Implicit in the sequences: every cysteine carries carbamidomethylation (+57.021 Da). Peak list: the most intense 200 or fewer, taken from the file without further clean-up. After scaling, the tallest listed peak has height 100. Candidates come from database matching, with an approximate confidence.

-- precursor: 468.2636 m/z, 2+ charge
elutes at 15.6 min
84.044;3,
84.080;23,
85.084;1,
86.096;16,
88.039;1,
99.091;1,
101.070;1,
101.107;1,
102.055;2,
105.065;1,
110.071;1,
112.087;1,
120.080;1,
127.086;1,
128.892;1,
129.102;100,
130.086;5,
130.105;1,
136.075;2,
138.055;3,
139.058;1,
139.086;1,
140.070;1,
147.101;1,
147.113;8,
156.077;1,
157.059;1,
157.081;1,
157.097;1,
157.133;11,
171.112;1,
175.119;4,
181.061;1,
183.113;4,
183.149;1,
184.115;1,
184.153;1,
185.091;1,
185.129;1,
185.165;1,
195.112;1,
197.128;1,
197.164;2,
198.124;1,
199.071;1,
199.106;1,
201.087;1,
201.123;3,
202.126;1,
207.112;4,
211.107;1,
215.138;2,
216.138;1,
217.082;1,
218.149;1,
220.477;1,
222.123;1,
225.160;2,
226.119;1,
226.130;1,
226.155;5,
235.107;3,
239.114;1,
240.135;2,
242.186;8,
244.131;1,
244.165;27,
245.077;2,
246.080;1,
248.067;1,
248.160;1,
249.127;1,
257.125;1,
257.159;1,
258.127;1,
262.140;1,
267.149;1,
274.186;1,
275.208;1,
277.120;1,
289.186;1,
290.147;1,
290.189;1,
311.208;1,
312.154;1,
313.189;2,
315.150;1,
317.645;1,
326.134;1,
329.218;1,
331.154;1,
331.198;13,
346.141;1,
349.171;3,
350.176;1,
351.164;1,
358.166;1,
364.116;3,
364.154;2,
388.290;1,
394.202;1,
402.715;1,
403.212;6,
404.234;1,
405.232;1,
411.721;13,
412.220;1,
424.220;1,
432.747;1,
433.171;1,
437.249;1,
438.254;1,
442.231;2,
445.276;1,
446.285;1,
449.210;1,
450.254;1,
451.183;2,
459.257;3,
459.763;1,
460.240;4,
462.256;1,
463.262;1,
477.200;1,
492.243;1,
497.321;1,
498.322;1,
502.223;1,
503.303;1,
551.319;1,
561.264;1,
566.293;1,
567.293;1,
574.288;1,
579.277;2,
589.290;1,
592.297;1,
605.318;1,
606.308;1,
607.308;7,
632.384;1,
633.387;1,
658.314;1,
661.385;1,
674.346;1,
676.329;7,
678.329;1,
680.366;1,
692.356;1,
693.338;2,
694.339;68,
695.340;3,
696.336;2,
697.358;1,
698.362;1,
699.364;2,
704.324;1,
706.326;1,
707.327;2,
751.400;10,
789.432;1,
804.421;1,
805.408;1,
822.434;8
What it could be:
1) LKSFESPK, probability 99%
Elemental formula: C43H70N10O13
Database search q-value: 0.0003
Protein match: Uncharacterized protein (KIW84_030279, A0A9D5AZ73)
Organism: Pisum sativum
Neutral mass: 934.513 Da
Order not shown by the fragments: none
Fragment annotation:
84.04 imm(E-H2O)
84.08 imm(K-NH3)
85.08 imm(K-NH3) isotope
86.10 imm(L/I)
101.11 imm(K)
102.06 imm(E)
120.08 imm(F)
129.10 y1-H2O
130.09 y1-NH3
130.11 y1-H2O isotope
147.11 y1
157.10 internal SP-CO
185.09 internal SP
199.07 internal ES-H2O
207.11 internal SF-CO
217.08 internal ES
225.16 b2-NH3
226.16 y2-H2O
235.11 internal SF
242.19 b2
244.17 y2
277.12 internal FE
311.21 b3-H2O
313.19 y3-H2O
329.22 b3
331.20 y3
402.72 y7-H2O++
403.21 y7-NH3++
411.72 y7++
412.22 y7++ isotope
442.23 y4-H2O
451.18 internal SFES
459.26 precursor-H2O++
459.76 precursor-H2O++ isotope
460.24 y4
492.24 internal KSFE
607.31 y5
674.35 b6-H2O
676.33 y6-H2O
692.36 b6
694.34 y6
695.34 y6 isotope
804.42 y7-H2O
805.41 y7-NH3
822.43 y7

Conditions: This sample is of Lathyrus oleraceus origin. Experimental condition: material: chloroplast membrane fraction; extract: sucrose gradient membrane fraction, in-gel tryptic digest. The sample was digested using trypsin. Instrument = Orbitrap Eclipse.